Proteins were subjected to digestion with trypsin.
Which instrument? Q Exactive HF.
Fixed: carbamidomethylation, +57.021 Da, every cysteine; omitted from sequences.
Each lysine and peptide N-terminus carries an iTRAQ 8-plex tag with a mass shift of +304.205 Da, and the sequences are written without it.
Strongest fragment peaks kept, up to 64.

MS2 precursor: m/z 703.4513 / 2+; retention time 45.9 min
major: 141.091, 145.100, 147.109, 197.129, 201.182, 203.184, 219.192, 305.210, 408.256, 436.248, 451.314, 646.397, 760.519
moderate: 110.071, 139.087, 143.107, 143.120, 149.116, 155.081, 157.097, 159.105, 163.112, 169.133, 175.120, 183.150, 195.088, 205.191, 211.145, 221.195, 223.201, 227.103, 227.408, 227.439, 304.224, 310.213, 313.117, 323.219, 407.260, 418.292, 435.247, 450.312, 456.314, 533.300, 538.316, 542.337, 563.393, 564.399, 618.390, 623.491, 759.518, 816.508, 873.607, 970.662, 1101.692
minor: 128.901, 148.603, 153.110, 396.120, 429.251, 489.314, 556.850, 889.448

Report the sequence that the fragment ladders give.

Neutral precursor mass: 1404.888 Da, from m/z 703.4513 at charge 2+.

The y ladder begins at 19.018 (water plus a proton) and is read from the C-terminus:
y1 451.314: +432.296 = K(+304.21)
y2 564.399: +113.085 = L/I
y4 760.519: +196.120 = possibly P + V (order not shown)
y5 873.607: +113.088 = L/I
y6 970.662: +97.055 = P
Mass difference, last y ion to MH+: 435.23 = M with the terminal +304.21

Take a proton (1.007) as the start and read the b series from the N-terminus:
b1 436.248: +435.241 = M with the terminal +304.21
b2 533.300: +97.052 = P
b3 646.397: +113.097 = L/I

These singly charged ions give only part of the sequence: MPL(196.120 Da)LK. Any L could be I.

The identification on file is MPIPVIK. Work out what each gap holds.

Gap 196.120 -> PV (196.121)
Total: 1404.899 Da calculated, 1404.888 Da from the precursor.

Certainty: 95%
Ions assigned:
* 451.314 = y1+ +K
* 564.399 = y2+ +I
* 760.519 = y4+ +PV
* 873.607 = y5+ +I
* 970.662 = y6+ +P
* 436.248 = b1+ +M
* 533.300 = b2+ +P
* 646.397 = b3+ +I
* 408.256 = a1+
* 618.390 = a3+
* 310.213 = internal IPV
* 407.260 = internal PIPV
* 305.210 = intact tag